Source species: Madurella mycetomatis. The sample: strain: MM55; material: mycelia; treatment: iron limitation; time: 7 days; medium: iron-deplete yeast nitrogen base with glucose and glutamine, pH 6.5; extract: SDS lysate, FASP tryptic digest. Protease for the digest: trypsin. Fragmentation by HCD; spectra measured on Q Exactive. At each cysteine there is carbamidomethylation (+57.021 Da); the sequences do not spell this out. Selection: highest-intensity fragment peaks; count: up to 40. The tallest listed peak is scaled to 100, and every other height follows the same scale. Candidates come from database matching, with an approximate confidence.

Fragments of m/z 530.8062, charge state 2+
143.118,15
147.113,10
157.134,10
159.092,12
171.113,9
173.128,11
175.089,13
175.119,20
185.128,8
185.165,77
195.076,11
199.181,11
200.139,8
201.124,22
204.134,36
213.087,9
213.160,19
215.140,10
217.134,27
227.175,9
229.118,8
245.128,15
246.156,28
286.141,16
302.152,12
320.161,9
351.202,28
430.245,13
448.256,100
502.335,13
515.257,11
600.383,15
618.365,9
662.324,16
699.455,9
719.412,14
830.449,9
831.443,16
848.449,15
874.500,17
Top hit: LVETGLPFGK - near certain, 99%
Modifications: none
Theoretical neutral mass: 1059.5964 Da
Error: +1.3 ppm
Intensity explained: 61%
Cleavages seen: 7 of 9
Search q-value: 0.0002
From protein: Nucleolar protein 2 (MMYC01_202946, A0A175WAP1)
Peak identities: y4 = 448.256; a2 = 185.165; y2 = 204.134; y3 = 351.202; internal PF-CO = 217.134; internal VE-CO = 201.124; b2 = 213.160; internal GL-CO = 143.118; y8 = 848.449; internal PF = 245.128; y7 = 719.412; y4-H2O = 430.245; internal PFG = 302.152; y1 = 147.113; y8-H2O = 830.449; y6 = 618.365; internal GL = 171.113; internal VE = 229.118